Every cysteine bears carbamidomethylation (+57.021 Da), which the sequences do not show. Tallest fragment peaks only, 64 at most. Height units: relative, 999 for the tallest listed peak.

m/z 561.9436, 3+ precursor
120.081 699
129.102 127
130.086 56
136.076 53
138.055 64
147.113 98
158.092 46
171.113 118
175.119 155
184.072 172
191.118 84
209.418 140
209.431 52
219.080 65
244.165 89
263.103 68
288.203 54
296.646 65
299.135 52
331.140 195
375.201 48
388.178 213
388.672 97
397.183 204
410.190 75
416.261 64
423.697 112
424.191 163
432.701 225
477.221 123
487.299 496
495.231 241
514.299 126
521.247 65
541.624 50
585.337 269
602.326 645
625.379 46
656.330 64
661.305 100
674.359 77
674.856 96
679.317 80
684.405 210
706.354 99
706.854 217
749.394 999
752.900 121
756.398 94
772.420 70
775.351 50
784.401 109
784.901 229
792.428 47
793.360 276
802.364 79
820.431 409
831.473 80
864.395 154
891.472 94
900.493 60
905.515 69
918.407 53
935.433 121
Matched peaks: 175.119: y1; 288.203: y2; 416.261: y3; 487.299: y4; 602.326: y5; 749.394: y6; 375.201: y6^2; 820.431: y7; 891.472: y8; 424.191: b5; 495.231: b6; 296.646: b7^2; 679.317: b8; 793.360: b9; 397.183: b9^2; 864.395: b10; 432.701: b10^2; 935.433: b11; 477.221: b6-H2O; 661.305: b8-H2O; 775.351: b9-H2O; 388.178: b9-H2O^2; 388.672: b9-NH3^2; 423.697: b10-H2O^2; 918.407: b11-NH3; 158.092: a3; 263.103: int. FD; 299.135: int. PSN; 120.081: imm. F
Assignment: GGAHTAPSNAAFDAQLR 99%
Theoretical neutral mass: 1682.8125 Da
Intensity explained: 63%
Bond coverage: 12 of 16
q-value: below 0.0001
From protein: DUF938 domain-containing protein (H16_B2396, Q0JYJ6)
Species: Cupriavidus necator
Measured neutral mass: 1682.809 Da
Order taken from the database: G1-T5

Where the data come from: Taxonomy: Cupriavidus necator H16. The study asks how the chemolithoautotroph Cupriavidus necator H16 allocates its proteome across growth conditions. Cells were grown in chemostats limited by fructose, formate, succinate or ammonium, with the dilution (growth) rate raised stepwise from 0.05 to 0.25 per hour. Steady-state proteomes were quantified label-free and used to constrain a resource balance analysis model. Sample conditions: strain: H16 (DSM 428); genome: GCA_000009285.2; material: whole cells; setting: chemostat steady state; medium: minimal medium, ammonium limitation (fructose carbon source); dilution rate: 0.20 per hour. Protease: trypsin. For these measurements the instrument was Q Exactive HF and fragmentation was done by HCD.